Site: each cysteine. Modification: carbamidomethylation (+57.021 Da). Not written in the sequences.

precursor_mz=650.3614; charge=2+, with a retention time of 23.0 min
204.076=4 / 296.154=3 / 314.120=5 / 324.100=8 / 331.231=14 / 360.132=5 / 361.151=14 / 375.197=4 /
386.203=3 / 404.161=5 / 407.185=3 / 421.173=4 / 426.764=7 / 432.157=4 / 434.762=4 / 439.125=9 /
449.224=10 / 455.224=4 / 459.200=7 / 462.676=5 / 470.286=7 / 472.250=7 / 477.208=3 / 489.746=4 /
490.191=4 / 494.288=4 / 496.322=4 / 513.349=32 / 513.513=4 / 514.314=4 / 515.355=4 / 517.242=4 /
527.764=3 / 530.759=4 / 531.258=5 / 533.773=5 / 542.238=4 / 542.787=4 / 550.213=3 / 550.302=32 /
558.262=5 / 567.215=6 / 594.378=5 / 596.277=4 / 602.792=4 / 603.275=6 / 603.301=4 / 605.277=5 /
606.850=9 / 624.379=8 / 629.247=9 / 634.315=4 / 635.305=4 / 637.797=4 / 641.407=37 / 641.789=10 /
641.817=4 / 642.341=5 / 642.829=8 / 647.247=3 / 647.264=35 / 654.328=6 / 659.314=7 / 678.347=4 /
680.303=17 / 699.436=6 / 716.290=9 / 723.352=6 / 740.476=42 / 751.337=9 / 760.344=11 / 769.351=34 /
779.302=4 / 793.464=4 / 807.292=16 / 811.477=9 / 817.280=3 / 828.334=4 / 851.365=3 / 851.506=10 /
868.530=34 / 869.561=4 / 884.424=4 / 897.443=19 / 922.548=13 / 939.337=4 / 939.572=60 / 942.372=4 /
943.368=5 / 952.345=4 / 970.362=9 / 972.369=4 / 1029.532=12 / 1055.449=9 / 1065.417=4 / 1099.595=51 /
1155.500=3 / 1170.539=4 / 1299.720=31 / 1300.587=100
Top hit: SICAQVQPLRK (prob. 99%)
Mods: only the fixed ones; Molecular formula: C55H98N18O16S; Monoisotopic mass: 1298.7129 Da; Intensity explained: 44%; Bond coverage: 8 of 10; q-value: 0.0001
Ion assignments: int(CAQ) = 360.132, b3 = 361.151, y7++ = 434.762, int(CAQV) = 459.200, y8++ = 470.286, y4-NH3 = 496.322, y4 = 513.349, b5-H2O = 542.238, y9++ = 550.302, y10++ = 606.850, y5-NH3 = 624.379, y5 = 641.407, b6 = 659.314, y6 = 740.476, b7-H2O = 769.351, y7-NH3 = 851.506, y7 = 868.530, b8 = 884.424, y8-NH3 = 922.548, y8 = 939.572, y9 = 1099.595, precursor = 1299.720

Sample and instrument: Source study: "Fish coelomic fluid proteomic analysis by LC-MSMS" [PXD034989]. Peptides were produced with trypsin as the protease. MS/MS acquired on timsTOF Pro.